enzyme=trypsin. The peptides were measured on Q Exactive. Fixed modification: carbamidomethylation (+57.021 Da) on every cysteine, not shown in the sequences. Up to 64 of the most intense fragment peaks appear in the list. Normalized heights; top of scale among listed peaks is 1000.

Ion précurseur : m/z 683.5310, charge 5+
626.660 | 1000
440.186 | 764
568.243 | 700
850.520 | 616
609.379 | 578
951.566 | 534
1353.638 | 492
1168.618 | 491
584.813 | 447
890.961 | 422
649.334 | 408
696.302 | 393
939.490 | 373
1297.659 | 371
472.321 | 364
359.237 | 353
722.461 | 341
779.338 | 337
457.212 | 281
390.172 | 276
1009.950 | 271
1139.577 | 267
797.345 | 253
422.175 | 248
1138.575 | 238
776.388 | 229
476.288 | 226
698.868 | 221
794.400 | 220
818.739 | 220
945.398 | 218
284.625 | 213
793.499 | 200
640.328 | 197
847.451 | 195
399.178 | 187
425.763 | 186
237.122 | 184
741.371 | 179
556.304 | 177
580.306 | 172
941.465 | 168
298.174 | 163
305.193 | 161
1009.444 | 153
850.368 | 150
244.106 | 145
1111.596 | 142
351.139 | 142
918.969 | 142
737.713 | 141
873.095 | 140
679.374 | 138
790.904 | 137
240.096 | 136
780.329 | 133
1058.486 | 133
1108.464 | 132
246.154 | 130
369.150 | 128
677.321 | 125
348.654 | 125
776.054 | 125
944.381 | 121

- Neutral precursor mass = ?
  From (m/z − 1.00728) × 5 we get 3412.619 Da.

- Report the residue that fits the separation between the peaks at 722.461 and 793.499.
  The gap amounts to 71.038; the matching residue is alanine (A) at residue mass 71.037.

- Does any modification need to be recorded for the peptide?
  No, there is none to report.

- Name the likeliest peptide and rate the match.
  HGSSAQQTYQDGVRMEEIVEGCTGALHILAR (very strong, 99%)

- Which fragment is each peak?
  y2 (246.154), b6(2+) (284.625), y5(2+) (305.193), b7(2+) (348.654), b4-H2O (351.139), y3 (359.237), b4 (369.150), b8-H2O(2+) (390.172), b8(2+) (399.178), b5-H2O (422.175), y8(2+) (425.763), b5 (440.186), y4 (472.321), y9(2+) (476.288), y10(2+) (556.304), b6 (568.243), y11(2+) (584.813), y5 (609.379), y12-H2O(2+) (640.328), y12(2+) (649.334), b7 (696.302), y13(2+) (698.868), y6 (722.461), y20(3+) (737.713), y21(3+) (776.054), y21(3+) 13C (776.388), b8-H2O (779.338), y7 (793.499), b8 (797.345), y22(3+) (818.739), y8 (850.520), y23(3+) (873.095), y17-NH3(2+) (941.465), y9 (951.566), b18(2+) (1009.444), b18(2+) 13C (1009.950), y10 (1111.596), y11 (1168.618), y12 (1297.659)